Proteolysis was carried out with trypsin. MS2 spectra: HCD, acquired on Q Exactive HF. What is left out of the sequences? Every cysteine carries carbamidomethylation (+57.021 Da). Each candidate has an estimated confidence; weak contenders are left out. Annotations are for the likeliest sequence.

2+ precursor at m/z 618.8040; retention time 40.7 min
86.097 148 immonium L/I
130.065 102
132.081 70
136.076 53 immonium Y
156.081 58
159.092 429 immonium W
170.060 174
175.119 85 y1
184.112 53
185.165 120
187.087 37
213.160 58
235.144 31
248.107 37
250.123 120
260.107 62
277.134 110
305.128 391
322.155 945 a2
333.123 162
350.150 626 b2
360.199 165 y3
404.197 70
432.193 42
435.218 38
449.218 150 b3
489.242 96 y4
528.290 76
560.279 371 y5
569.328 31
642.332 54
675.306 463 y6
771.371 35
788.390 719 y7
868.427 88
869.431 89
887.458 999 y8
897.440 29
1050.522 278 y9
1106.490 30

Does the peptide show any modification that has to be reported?
None to report.

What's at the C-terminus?
Arginine, symbol R.

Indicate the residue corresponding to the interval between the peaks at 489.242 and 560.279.
The gap comes to 71.037. The residue that fits is alanine (A), residue mass 71.037.

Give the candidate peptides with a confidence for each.
WYVIDAEGQR - 99%
Likely also present: VLEGAVLVSDPENPQQR/3 at m/z 617.66, with 213.160 = b2, 528.290 = y4, 569.328 = b6, 642.332 = y5, 771.371 = y6, 868.427 = y7